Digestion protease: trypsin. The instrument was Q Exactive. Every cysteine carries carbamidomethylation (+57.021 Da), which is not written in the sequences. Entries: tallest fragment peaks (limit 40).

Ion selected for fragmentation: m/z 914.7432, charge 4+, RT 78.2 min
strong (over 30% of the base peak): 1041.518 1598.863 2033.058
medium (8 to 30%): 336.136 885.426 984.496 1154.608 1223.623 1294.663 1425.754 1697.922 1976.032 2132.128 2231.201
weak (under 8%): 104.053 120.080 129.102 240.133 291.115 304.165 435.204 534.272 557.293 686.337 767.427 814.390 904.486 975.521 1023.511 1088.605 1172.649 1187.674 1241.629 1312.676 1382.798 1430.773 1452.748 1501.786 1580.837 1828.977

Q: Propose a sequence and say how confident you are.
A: {"TPTSAVEQAVGISAIVVGFMVPAGWVLAHLESYKK": "probable, 90%", "PTTSAVEQAVGISAIVVGFMVPAGWVLAHLESYKK": "outside chance, 10%"}
The order of two neighbouring residues is in doubt.

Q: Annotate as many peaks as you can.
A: 767.427 is y6 | 904.486 is y7 | 975.521 is y8 | 1088.605 is y9 | 1187.674 is y10 | 1430.773 is y12 | 1598.863 is y14 | 1697.922 is y15 | 1828.977 is y16 | 1976.032 is y17 | 2033.058 is y18 | 2132.128 is y19 | 2231.201 is y20 | 1172.649 is y21²⁺ | 557.293 is b6 | 686.337 is b7 | 814.390 is b8 | 885.426 is b9 | 984.496 is b10 | 1041.518 is b11 | 1154.608 is b12 | 1241.629 is b13 | 1312.676 is b14 | 1425.754 is b15 | 129.102 is y1-H2O | 1023.511 is b11-H2O | 1223.623 is b13-H2O | 1294.663 is b14-H2O | 304.165 is internal-VGF | 336.136 is internal-GFM | 435.204 is internal-VGFM | 104.053 is imm M | 120.080 is imm F

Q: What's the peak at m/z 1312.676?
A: The peak at m/z 1312.676 is the ion b14, which here means the first 14 residues (TPTSAVEQAVGISA), charge 1+.